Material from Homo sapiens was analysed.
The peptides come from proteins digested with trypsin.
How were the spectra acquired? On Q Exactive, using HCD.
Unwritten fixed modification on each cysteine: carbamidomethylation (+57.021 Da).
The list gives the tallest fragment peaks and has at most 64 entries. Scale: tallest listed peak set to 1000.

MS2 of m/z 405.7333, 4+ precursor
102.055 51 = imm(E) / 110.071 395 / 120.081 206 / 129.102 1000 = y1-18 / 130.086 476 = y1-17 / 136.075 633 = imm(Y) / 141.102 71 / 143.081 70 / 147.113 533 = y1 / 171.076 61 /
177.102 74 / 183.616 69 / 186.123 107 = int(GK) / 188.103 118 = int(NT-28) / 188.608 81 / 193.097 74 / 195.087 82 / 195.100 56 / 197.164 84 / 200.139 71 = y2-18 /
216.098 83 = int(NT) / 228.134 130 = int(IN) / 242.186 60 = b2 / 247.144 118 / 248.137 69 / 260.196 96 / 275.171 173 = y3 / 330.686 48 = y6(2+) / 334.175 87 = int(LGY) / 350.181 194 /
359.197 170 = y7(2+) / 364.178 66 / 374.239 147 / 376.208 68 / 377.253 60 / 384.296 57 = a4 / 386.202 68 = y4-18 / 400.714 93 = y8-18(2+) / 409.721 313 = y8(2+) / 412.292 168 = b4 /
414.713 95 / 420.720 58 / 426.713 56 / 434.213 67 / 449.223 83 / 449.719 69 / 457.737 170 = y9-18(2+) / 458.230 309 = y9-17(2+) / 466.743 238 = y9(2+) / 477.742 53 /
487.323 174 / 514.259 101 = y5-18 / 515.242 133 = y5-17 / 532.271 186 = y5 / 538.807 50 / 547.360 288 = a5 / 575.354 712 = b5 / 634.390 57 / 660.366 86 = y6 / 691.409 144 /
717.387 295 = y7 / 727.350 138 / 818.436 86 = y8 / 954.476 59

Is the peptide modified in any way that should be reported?
Modifications to report: none.

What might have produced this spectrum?
KILGYINTGKQEGAK (almost certain)

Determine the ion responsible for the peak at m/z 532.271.
m/z: 532.271 | Ion: y5 | Description: the last 5 residues (QEGAK), charge 1+

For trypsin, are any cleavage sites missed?
2, namely after K1 and K10.

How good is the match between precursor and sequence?
Referenced to the computed m/z of 405.7333, the error is -0.1 ppm.

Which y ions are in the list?
y1, y3, y5, y6, y7, y8 and y9.